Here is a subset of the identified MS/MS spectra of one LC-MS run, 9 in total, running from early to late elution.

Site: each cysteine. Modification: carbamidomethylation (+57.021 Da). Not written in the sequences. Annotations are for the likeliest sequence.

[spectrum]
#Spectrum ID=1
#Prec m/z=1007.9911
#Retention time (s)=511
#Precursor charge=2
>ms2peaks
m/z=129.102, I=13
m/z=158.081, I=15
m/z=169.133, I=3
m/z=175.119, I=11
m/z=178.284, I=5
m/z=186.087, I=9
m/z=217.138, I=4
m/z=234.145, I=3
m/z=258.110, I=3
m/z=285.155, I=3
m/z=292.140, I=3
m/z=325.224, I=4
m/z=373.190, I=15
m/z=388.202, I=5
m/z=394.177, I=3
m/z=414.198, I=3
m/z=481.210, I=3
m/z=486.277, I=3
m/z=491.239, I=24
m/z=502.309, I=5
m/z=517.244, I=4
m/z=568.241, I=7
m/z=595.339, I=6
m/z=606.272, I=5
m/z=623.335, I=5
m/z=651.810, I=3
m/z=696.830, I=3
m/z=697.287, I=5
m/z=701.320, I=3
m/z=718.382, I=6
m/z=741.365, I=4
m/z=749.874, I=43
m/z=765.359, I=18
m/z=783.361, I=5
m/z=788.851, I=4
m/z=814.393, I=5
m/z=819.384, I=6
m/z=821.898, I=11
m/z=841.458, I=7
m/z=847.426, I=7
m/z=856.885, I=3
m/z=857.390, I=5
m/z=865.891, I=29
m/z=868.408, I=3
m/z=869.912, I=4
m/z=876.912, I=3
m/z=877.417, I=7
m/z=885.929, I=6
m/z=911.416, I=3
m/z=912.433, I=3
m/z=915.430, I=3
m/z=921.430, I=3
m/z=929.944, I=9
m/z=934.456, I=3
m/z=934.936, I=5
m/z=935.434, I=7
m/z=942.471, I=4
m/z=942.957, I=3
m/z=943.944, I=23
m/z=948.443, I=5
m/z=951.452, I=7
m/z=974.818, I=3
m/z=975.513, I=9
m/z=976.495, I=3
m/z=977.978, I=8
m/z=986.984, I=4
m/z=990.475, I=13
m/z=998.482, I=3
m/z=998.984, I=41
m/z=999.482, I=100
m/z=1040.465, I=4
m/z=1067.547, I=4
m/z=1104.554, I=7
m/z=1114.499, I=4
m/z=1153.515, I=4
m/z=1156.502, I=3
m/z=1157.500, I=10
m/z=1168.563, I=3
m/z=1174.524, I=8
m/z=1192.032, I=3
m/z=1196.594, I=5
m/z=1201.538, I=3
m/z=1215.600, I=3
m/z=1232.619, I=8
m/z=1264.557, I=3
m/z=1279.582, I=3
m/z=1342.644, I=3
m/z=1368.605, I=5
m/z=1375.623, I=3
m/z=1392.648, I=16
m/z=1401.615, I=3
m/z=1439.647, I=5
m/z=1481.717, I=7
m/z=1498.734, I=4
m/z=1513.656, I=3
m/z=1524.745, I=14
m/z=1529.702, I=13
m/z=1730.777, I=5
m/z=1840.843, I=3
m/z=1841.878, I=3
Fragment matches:
- 129.10: y1-H2O
- 217.14: a2
- 258.11: int(QE)
- 373.19: b3
- 486.28: b4
- 502.31: y4
- 595.34: a5
- 623.34: b5
- 696.83: y11^2
- 718.38: y6
- 765.36: y12^2
- 783.36: b6
- 821.90: y13^2
- 847.43: y7
- 856.89: b14^2
- 857.39: b14^2 iso1
- 876.91: y14-H2O^2
- 877.42: y14-NH3^2
- 885.93: y14^2
- 911.42: b7
- 934.94: b15^2
- 935.43: b15^2 iso1
- 951.45: y15^2
- 975.51: y8
- 998.98: p-H2O^2
- 999.48: p-NH3^2
- 1040.47: b8
- 1104.55: y9
- 1168.56: b9
- 1215.60: y10-NH3
- 1232.62: y10
- 1279.58: b10-H2O
- 1375.62: y11-NH3
- 1392.65: y11
- 1513.66: b12
- 1529.70: y12
Proposed peptides: {"IMQLHCQEKESEAQRK": 0.99}
Calculated monoisotopic mass: 2013.9724 Da | Intensity explained: 46% | Backbone bonds with an ion: 13 of 15

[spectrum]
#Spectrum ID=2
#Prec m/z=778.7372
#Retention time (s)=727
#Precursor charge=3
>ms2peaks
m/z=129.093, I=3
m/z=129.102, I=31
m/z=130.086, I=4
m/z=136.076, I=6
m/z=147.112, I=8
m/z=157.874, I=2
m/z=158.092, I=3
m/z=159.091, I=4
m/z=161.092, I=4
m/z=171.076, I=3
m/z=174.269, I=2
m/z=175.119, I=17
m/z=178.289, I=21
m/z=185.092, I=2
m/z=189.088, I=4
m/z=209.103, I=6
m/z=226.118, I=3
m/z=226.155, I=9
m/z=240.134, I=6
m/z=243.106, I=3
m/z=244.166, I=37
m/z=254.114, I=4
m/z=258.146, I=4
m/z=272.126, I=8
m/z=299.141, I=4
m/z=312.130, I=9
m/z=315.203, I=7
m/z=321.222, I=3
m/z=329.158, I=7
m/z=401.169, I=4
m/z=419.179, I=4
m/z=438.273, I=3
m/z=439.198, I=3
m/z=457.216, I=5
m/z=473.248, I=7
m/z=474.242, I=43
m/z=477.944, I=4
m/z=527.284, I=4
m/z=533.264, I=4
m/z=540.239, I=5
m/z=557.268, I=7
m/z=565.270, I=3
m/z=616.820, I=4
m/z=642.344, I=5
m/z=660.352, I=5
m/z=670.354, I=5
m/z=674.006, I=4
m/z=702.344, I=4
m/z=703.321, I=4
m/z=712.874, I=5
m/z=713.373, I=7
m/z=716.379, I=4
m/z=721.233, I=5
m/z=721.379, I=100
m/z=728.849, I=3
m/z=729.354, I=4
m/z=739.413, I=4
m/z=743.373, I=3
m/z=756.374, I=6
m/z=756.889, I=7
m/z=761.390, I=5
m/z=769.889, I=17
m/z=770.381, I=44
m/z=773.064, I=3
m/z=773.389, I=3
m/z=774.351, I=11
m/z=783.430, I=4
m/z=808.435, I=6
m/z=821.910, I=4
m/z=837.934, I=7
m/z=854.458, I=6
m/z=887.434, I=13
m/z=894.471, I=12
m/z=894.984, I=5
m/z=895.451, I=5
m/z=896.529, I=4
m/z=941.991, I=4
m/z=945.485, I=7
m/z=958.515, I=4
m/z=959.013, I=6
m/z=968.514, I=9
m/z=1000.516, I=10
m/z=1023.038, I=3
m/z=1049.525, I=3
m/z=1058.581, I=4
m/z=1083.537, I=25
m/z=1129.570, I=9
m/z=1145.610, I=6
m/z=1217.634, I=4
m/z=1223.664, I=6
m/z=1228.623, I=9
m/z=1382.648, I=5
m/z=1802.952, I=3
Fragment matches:
- 129.10: y1-H2O
- 130.09: y1-NH3
- 147.11: y1
- 161.09: a2
- 171.08: b2-H2O
- 189.09: b2
- 226.16: y2-H2O
- 244.17: y2
- 272.13: b3-H2O
- 315.20: y3
- 401.17: b4-H2O
- 419.18: b4
- 473.25: y8^2
- 616.82: y11^2
- 642.34: b6-H2O
- 660.35: b6
- 729.35: y13-NH3^2
- 761.39: b7
- 773.06: p-NH3^3
- 808.44: y7
- 837.93: y15^2
- 894.47: y16^2
- 941.99: b17^2
- 945.49: y8
- 958.52: y17^2
- 959.01: y17^2 iso1
- 1023.04: y18^2
- 1058.58: y9
- 1145.61: y10
Proposed peptides: {"STTEKLTVQNSSLHDIQHAPK": 0.99}
Calculated monoisotopic mass: 2333.1975 Da | Intensity explained: 28% | Backbone bonds with an ion: 15 of 20

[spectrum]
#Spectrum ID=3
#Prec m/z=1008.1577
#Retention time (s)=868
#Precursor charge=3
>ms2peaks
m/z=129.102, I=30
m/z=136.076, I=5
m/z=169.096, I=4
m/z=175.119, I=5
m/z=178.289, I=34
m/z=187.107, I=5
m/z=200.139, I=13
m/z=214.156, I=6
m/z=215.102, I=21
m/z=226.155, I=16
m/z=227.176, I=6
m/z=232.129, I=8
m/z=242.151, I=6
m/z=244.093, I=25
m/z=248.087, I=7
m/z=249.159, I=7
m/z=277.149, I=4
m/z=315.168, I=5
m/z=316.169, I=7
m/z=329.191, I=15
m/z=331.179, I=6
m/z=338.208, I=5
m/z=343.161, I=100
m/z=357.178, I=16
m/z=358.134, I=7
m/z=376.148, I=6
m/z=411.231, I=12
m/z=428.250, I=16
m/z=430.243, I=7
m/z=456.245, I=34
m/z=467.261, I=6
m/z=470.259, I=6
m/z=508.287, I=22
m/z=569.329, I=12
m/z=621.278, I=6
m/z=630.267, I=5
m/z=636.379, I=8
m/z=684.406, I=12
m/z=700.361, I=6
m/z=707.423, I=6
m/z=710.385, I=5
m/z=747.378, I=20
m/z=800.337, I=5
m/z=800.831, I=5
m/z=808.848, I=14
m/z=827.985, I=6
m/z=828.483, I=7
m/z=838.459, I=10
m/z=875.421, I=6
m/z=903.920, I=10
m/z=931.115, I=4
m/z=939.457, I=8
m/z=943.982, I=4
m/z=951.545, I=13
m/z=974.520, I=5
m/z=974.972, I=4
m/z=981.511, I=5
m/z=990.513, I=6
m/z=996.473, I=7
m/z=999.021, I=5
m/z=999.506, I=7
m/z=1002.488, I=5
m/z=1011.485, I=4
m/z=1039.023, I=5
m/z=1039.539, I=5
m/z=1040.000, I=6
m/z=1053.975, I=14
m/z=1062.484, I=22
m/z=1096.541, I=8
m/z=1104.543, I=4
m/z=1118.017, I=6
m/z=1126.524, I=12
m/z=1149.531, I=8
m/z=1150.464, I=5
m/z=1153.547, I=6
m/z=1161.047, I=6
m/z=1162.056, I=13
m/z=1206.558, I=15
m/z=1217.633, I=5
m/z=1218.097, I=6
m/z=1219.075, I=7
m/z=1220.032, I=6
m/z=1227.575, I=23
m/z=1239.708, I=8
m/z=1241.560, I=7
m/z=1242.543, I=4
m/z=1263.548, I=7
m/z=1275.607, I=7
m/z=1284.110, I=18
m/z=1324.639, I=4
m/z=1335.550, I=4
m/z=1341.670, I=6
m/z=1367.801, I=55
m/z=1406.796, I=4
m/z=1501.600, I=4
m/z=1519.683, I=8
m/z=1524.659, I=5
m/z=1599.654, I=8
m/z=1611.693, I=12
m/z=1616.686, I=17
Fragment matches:
- 187.11: a2
- 215.10: b2
- 248.09: y2
- 315.17: a3
- 316.17: int(IMA)
- 331.18: int(MAK)
- 343.16: b3
- 357.18: int(DQI)
- 358.13: y3-H2O
- 376.15: y3
- 428.25: a4
- 456.25: b4
- 467.26: int(PPSGK)
- 470.26: int(DQII)
- 508.29: int(PAGGPK)
- 569.33: b5
- 700.36: b6
- 800.34: y14-NH3^2
- 808.85: y14^2
- 1002.49: p-NH3^3
- 1053.98: y20-NH3^2
- 1062.48: y20^2
- 1118.02: y21-NH3^2
- 1126.52: y21^2
- 1153.55: y22-NH3^2
- 1162.06: y22^2
- 1219.08: y23-NH3^2
- 1227.58: y23^2
- 1275.61: y24-NH3^2
- 1284.11: y24^2
- 1335.55: y11
- 1406.80: b14
- 1501.60: y13-H2O
- 1599.65: y14-NH3
- 1616.69: y14
Proposed peptides: {"VDQIIMAKPAGGPKPPSGKKDWDDDQND": 0.90}
Calculated monoisotopic mass: 3021.4502 Da | Intensity explained: 45% | Backbone bonds with an ion: 11 of 27

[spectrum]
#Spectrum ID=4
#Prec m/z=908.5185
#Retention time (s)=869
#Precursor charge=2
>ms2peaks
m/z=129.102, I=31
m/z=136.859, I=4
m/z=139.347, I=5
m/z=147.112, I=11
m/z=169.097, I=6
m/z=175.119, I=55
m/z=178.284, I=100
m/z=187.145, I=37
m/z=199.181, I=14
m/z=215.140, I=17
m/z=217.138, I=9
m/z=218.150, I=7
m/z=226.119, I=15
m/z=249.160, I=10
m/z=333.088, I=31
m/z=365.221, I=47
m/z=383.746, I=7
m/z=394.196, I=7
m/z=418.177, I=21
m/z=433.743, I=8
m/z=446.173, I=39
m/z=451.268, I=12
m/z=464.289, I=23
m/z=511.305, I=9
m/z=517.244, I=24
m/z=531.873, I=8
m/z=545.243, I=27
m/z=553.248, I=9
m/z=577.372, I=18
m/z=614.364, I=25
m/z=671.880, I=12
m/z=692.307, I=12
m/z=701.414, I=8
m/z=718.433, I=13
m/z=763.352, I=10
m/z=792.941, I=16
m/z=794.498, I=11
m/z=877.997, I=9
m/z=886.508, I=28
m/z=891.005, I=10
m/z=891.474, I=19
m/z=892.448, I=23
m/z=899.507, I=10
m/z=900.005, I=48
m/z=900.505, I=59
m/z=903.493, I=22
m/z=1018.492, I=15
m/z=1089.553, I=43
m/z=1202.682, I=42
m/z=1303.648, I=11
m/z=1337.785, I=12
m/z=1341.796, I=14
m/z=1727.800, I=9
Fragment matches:
- 175.12: y1
- 187.15: a2
- 215.14: b2
- 451.27: y3
- 614.36: b6
- 718.43: y6
- 792.94: y14-NH3^2
- 899.51: p-H2O^2
- 900.01: p-NH3^2
- 900.51: p-NH3^2 iso1
- 1202.68: y10
Proposed peptides: {"TIGSVRPMKQPAVYIR": 0.90}
Calculated monoisotopic mass: 1815.0189 Da | Intensity explained: 31% | Backbone bonds with an ion: 5 of 15

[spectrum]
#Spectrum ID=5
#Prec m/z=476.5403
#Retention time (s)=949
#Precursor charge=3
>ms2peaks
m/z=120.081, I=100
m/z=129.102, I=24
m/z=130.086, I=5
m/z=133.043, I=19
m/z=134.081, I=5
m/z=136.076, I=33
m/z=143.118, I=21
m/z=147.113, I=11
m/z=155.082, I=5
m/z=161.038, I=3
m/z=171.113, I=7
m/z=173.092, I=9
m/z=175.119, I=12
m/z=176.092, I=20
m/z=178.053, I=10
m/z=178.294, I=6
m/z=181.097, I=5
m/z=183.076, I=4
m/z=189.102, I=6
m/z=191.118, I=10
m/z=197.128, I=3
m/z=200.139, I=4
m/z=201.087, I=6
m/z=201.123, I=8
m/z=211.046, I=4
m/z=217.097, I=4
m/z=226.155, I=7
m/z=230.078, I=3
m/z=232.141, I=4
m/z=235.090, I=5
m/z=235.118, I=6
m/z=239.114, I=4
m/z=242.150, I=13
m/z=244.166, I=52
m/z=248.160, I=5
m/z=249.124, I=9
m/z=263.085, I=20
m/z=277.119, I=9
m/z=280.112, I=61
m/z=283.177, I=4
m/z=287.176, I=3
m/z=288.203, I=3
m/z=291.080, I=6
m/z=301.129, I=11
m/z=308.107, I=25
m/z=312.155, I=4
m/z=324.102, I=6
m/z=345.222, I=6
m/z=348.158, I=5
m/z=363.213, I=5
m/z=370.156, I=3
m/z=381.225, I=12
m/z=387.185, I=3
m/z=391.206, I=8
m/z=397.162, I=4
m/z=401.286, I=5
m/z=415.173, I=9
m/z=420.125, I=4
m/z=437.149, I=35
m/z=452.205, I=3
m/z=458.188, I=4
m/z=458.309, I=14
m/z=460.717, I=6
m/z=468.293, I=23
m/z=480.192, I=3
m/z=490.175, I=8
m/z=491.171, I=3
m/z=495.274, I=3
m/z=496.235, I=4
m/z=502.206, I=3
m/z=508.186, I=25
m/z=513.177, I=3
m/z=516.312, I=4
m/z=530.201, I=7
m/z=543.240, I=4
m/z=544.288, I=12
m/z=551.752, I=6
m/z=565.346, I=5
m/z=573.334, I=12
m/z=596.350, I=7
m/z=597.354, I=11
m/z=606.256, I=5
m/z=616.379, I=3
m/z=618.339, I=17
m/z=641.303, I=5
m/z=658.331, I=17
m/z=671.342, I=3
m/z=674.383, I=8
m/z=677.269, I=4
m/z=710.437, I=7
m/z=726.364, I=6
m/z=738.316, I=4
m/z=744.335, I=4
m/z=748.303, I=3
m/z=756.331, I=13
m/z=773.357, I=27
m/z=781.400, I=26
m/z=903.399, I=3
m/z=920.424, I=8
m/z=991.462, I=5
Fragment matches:
- 120.08: imm F
- 129.10: y1-H2O
- 130.09: y1-NH3
- 133.04: a1
- 136.08: imm Y
- 147.11: y1
- 173.09: int(EA-CO)
- 183.08: int(EA-H2O)
- 191.12: y3^2
- 201.09: int(EA)
- 226.16: y2-H2O
- 230.08: int(DN)
- 235.12: int(HP)
- 244.17: y2
- 249.12: int(FE-CO)
- 277.12: int(FE)
- 280.11: a2
- 301.13: int(YH)
- 308.11: b2
- 348.16: int(FEA)
- 363.21: y3-H2O
- 381.23: y3
- 387.19: y6^2
- 415.17: int(NYH)
- 437.15: b3
- 452.21: y7-NH3^2
- 460.72: y7^2
- 480.19: a4
- 490.18: b4-H2O
- 496.24: y8^2
- 508.19: b4
- 530.20: int(DNYH)
- 544.29: y4
- 551.75: y9-H2O^2
- 641.30: y5-NH3
- 658.33: y5
- 756.33: y6-NH3
- 773.36: y6
- 903.40: y7-NH3
- 920.42: y7
- 991.46: y8
Proposed peptides: {"CFEAFDNYHPK": 0.99}
Calculated monoisotopic mass: 1426.5976 Da | Intensity explained: 60% | Backbone bonds with an ion: 9 of 10

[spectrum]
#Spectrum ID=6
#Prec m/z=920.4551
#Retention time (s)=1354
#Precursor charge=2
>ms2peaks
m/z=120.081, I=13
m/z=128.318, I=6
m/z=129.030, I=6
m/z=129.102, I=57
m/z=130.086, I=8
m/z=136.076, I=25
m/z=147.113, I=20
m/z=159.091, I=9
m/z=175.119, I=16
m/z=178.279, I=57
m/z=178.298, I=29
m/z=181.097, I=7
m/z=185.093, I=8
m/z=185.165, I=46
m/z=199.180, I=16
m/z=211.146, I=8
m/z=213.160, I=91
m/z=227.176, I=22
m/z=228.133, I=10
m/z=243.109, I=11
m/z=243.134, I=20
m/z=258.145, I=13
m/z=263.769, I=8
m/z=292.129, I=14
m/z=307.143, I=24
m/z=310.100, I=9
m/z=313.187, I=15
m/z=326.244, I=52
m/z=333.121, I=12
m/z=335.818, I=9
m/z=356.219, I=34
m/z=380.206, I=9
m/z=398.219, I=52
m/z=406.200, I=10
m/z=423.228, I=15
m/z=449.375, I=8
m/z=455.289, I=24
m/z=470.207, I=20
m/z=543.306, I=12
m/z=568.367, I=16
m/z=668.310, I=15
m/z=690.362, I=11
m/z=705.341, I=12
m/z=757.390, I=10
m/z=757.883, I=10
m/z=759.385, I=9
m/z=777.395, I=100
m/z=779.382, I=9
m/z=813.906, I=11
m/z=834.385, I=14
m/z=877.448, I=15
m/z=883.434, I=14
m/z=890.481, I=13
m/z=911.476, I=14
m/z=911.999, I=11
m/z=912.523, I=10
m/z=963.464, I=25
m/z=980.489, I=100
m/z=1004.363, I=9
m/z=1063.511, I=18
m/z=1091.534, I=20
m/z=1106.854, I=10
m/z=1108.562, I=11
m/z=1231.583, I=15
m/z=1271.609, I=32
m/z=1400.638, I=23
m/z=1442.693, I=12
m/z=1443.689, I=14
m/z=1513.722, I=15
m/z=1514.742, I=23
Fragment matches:
- 120.08: imm F
- 129.10: y1-H2O
- 130.09: y1-NH3
- 136.08: imm Y
- 147.11: y1
- 159.09: imm W
- 307.14: y2
- 380.21: b3-H2O
- 398.22: b3
- 470.21: y3
- 777.40: y6
- 1063.51: b9
- 1231.58: y10
- 1442.69: y12
- 1443.69: y12 iso1
Proposed peptides: {"FIHPNPGNWPPIYCK": 0.99}
Calculated monoisotopic mass: 1838.8926 Da | Intensity explained: 27% | Backbone bonds with an ion: 6 of 14

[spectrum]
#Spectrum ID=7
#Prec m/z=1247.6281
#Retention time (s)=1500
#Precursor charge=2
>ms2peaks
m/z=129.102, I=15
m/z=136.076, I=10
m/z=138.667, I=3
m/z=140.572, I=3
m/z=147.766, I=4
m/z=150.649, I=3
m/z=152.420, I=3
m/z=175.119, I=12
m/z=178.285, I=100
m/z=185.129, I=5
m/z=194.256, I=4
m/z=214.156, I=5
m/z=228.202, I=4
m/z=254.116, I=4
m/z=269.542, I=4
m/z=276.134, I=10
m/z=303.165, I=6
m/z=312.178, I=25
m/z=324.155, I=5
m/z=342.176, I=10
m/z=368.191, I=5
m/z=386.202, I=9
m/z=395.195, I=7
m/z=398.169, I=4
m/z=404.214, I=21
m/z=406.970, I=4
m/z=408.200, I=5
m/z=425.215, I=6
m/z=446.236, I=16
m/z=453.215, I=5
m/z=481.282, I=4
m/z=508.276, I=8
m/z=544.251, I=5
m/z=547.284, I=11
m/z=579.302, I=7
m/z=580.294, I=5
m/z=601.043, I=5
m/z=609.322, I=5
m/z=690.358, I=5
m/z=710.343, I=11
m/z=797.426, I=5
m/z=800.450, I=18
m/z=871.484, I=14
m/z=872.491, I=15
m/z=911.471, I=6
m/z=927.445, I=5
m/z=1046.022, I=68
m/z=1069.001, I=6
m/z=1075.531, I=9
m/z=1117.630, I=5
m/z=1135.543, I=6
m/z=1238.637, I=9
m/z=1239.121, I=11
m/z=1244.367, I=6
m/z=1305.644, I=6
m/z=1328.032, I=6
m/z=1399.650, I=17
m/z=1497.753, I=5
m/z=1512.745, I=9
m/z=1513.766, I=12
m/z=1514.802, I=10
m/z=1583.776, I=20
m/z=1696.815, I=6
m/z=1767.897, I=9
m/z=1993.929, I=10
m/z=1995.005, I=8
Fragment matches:
- 136.08: imm Y
- 175.12: y1
- 303.17: b3
- 324.16: int(PPE)
- 386.20: b4-H2O
- 395.20: int(PPEA)
- 404.21: b4
- 446.24: y4
- 508.28: int(PPEAI)
- 547.28: y5
- 710.34: y6
- 911.47: b9
- 1046.02: y19^2
- 1238.64: p-H2O^2
- 1239.12: p-NH3^2
- 1399.65: y12
- 1512.75: y13
- 1583.78: y14
- 1767.90: y16
Proposed peptides: {"SSKTPPEAIALCSSLLEYTPSSR": 0.90}
Calculated monoisotopic mass: 2493.2421 Da | Intensity explained: 39% | Backbone bonds with an ion: 10 of 22

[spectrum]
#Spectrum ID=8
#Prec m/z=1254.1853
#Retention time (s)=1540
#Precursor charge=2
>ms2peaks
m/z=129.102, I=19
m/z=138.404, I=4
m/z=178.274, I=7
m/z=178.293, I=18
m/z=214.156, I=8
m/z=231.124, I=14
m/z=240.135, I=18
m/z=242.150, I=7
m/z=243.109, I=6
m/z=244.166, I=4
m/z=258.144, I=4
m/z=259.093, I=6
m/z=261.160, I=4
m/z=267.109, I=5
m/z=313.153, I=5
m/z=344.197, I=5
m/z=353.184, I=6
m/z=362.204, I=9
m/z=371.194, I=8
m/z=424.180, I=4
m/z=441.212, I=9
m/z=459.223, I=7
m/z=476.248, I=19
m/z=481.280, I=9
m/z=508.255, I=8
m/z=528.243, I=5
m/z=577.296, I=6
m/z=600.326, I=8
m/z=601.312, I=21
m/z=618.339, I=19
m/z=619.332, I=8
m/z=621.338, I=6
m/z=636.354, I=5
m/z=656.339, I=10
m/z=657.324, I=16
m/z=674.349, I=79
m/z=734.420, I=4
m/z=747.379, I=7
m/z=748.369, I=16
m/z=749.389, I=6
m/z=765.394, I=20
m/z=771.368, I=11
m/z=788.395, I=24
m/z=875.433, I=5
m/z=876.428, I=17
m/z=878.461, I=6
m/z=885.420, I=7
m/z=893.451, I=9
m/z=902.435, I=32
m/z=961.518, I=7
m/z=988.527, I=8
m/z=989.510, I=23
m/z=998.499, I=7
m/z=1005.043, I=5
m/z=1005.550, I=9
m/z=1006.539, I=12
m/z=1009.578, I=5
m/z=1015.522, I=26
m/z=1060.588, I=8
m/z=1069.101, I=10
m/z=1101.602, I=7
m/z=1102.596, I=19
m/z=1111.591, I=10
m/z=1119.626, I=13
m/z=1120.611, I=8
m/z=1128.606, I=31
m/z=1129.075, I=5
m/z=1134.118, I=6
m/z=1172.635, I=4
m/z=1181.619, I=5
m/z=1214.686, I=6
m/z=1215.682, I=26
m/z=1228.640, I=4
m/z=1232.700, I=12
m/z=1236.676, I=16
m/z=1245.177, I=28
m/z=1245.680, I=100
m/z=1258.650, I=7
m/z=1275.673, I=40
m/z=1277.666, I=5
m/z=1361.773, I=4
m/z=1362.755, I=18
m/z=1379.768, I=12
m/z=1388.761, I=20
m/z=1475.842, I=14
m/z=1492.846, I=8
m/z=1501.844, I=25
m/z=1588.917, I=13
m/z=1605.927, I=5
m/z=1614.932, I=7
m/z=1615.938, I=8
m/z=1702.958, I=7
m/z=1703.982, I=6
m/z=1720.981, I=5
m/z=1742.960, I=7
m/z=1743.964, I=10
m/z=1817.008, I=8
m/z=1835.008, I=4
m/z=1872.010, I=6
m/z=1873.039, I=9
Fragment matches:
- 129.10: y1-H2O
- 214.16: a2
- 240.14: int(EK-H2O)
- 242.15: b2
- 243.11: int(NQ)
- 258.14: int(EK)
- 261.16: int(LF)
- 267.11: int(HE)
- 313.15: int(NPT)
- 344.20: y3-H2O
- 353.18: b3-H2O
- 362.20: y3
- 371.19: b3
- 441.21: int(PTNQ)
- 459.22: y4-NH3
- 476.25: y4
- 481.28: b4-H2O
- 508.26: int(HEQI)
- 528.24: int(PTNQS)
- 577.30: y5
- 618.34: b5-H2O
- 636.35: b5
- 656.34: y6-H2O
- 657.32: y6-NH3
- 674.35: y6
- 747.38: b6-H2O
- 748.37: b6-NH3
- 765.39: b6
- 771.37: y7-NH3
- 788.40: y7
- 875.43: b7-H2O
- 876.43: b7-NH3
- 885.42: y8-NH3
- 893.45: b7
- 902.44: y8
- 988.53: b8-H2O
- 989.51: b8-NH3
- 998.50: y9-NH3
- 1005.04: y17^2
- 1005.55: y17^2 iso1
- 1006.54: b8
- 1015.52: y9
- 1060.59: y18-NH3^2
- 1069.10: y18^2
- 1101.60: b9-H2O
- 1102.60: b9-NH3
- 1111.59: y10-NH3
- 1119.63: b9
- 1128.61: y10
- 1172.64: b20-NH3^2
- 1214.69: b10-H2O
- 1215.68: b10-NH3
- 1232.70: b10
- 1245.18: p-H2O^2
- 1245.68: p-NH3^2
- 1258.65: y11-NH3
- 1275.67: y11
- 1361.77: b11-H2O
- 1362.76: b11-NH3
- 1379.77: b11
- 1388.76: y12
- 1475.84: b12-NH3
- 1492.85: b12
- 1501.84: y13
- 1588.92: b13-NH3
- 1605.93: b13
- 1614.93: y14
- 1615.94: y14 iso1
- 1702.96: b14-NH3
- 1817.01: b15-NH3
- 1872.01: y16
Proposed peptides: {"QIEKHEQILLFLLNNPTNQSK": 0.99}
Calculated monoisotopic mass: 2506.3544 Da | Intensity explained: 82% | Backbone bonds with an ion: 17 of 20

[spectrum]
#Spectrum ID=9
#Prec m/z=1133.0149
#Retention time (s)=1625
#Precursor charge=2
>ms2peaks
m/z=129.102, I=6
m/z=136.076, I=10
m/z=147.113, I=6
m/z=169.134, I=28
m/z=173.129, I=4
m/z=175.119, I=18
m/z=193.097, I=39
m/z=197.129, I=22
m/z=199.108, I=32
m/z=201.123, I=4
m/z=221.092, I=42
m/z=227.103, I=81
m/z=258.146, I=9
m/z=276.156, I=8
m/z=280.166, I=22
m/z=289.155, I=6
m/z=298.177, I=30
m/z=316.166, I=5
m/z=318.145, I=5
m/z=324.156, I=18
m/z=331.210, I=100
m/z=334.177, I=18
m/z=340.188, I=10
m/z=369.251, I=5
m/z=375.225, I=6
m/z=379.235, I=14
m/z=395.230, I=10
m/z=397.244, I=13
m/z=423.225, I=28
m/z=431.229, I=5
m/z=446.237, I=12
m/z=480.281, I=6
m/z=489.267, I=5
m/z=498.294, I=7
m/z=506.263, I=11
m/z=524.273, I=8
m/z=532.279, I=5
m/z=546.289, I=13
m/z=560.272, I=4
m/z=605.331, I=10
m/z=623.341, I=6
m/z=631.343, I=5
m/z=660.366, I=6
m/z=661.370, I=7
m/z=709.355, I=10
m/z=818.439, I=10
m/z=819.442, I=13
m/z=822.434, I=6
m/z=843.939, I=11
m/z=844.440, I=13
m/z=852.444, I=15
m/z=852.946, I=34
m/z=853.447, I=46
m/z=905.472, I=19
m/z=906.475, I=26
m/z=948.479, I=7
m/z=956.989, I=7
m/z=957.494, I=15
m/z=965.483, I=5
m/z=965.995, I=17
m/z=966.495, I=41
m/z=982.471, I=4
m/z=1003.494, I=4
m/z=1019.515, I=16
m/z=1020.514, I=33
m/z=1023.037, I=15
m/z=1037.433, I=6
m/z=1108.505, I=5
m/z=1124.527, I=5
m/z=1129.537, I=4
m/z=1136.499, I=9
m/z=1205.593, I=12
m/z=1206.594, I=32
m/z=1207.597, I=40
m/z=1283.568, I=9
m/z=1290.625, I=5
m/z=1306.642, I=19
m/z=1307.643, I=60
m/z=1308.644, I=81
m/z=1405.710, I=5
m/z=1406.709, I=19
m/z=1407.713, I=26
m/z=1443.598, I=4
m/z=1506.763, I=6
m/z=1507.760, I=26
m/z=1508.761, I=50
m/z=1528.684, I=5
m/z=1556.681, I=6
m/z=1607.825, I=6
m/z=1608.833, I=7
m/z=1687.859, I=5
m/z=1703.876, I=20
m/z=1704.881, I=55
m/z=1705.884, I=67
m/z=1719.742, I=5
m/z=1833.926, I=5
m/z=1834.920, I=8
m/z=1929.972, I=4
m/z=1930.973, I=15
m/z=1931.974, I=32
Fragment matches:
- 129.10: y1-H2O
- 136.08: imm Y
- 147.11: y1
- 258.15: y2-H2O
- 276.16: y2
- 375.23: y3
- 489.27: y4
- 546.29: y5
- 709.36: y6
- 822.43: y7
- 982.47: y8
- 1037.43: b8
- 1108.51: a9
- 1129.54: y9
- 1136.50: b9
- 1283.57: b10
- 1443.60: b11
- 1528.68: a12
- 1556.68: b12
- 1719.74: b13
Proposed peptides: {"MNCDRVFNVFCLYGNVEK": 0.90}
Calculated monoisotopic mass: 2264.0177 Da | Intensity explained: 8% | Backbone bonds with an ion: 10 of 17

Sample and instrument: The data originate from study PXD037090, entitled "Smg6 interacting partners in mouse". Species sampled: Mus musculus. Experimental condition: material: chromatoid body from testis; genotype: control (Smg6 floxed, Ngn3-Cre negative); extract: DDX4 immunoprecipitation (chromatoid body isolation). Digestion protease: trypsin. Acquisition: HCD on LTQ Orbitrap Elite.